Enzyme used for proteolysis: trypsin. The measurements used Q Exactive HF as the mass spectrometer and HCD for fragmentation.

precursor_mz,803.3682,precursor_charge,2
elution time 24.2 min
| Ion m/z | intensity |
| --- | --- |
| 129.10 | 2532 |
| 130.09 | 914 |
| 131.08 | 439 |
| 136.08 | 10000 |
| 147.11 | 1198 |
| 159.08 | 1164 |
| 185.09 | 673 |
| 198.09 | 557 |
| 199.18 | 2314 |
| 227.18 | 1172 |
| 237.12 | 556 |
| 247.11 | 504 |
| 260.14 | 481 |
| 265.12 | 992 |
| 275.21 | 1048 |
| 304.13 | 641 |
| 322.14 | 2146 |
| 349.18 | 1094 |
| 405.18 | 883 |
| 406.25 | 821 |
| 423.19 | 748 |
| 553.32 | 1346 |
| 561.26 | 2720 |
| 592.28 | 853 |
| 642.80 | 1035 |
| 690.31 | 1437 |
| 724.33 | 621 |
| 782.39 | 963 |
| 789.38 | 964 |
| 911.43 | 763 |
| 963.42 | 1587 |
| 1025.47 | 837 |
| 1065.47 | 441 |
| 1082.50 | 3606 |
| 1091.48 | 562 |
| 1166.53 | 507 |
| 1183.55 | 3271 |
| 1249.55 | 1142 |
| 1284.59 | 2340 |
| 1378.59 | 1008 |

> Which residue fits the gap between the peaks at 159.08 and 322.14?
Measured gap 163.06 versus residue mass 163.06: a match to tyrosine (Y).

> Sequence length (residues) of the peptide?
Peptide length = 14 residues.

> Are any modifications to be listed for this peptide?
No, there is none to report.

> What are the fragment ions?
{"147.11": "y1 +K", "275.21": "y2 +K", "406.25": "y3 +M", "553.32": "y4 +F", "782.39": "y6 +ND", "911.43": "y7 +E", "1025.47": "y8 +N", "1082.50": "y9 +G", "1183.55": "y10 +T", "592.28": "y10++", "1284.59": "y11 +T", "642.80": "y11++", "724.33": "y12++ +Y", "159.08": "b2 +TG", "322.14": "b3 +Y", "423.19": "b4 +T", "129.10": "y1-H2O", "130.09": "y1-NH3", "1065.47": "y9-NH3", "1166.53": "y10-NH3", "304.13": "b3-H2O", "405.18": "b4-H2O", "131.08": "a2", "237.12": "int. YT-CO", "247.11": "int. YT-H2O", "260.14": "int. MK", "265.12": "int. YT", "136.08": "Y immonium"}

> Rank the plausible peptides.
TGYTTGNENDFMKK
How sure: high